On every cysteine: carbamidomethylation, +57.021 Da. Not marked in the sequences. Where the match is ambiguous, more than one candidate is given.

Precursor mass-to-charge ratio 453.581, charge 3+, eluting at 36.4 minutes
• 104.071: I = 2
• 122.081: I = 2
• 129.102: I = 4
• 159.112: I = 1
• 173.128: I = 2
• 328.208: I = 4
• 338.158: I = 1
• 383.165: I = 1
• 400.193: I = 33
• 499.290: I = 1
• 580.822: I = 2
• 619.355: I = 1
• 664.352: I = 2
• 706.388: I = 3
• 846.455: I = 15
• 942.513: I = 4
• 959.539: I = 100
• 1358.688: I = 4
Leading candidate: RQDPRSPSRFL (confidence 0.90)
Modifications: none | Molecular formula: C58H95N21O17 | Calculated monoisotopic mass: 1357.7215 Da | Explained intensity: 78% | Taxon: Homo sapiens | Order taken from the database: R1-D3, P4-R5, P7-L11
Identified fragments:
- 959.54: y8+
- 400.19: b3+
- 942.51: y8-NH3+
- 706.39: y6+
- 383.17: b3-NH3+
- 619.36: y5+

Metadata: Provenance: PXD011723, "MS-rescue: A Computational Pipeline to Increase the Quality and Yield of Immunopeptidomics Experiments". Sample origin: Homo sapiens. No protease digestion was performed before the peptides were measured. Which instrument? Orbitrap Fusion Lumos.